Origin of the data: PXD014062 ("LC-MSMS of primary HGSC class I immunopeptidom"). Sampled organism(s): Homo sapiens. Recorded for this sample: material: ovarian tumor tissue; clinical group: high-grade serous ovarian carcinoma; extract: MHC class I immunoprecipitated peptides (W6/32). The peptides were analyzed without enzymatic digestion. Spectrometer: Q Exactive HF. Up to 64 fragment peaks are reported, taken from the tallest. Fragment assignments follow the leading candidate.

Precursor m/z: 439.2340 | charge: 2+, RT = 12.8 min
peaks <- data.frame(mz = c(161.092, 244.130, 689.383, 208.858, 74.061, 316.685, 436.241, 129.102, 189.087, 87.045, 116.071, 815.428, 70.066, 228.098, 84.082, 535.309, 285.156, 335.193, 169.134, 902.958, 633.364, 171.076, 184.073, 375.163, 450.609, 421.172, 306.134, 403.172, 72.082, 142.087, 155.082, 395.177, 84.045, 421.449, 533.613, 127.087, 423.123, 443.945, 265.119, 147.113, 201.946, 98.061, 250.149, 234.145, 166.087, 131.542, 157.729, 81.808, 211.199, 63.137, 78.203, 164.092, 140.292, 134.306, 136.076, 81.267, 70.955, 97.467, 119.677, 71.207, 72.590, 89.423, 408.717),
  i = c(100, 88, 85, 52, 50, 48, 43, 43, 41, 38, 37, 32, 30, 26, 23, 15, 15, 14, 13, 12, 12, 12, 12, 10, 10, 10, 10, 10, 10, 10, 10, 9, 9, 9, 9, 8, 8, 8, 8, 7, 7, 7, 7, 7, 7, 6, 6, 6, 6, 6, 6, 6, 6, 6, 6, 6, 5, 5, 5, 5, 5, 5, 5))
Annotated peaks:
P immonium	70.066
V immonium	72.082
a1+	74.061
K-NH3 immonium	84.082
internal GP-CO	127.087
y1-H2O+	129.102
y1+	147.113
internal GP	155.082
a2+	161.092
b2-H2O+	171.076
b2+	189.087
b3-H2O+	228.098
y2+	234.145
y6++	316.685
y3+	335.193
y4+	436.241
y5+	535.309
y7+	689.383
Matches:
* TSGPVTTSK | 99%
Elemental formula: C36H64N10O15
Mass error: -2.1 ppm
Backbone bonds with an ion: 7 of 8
Taxon: Homo sapiens
Measured neutral mass: 876.453 Da
Order taken from the database: T1-S2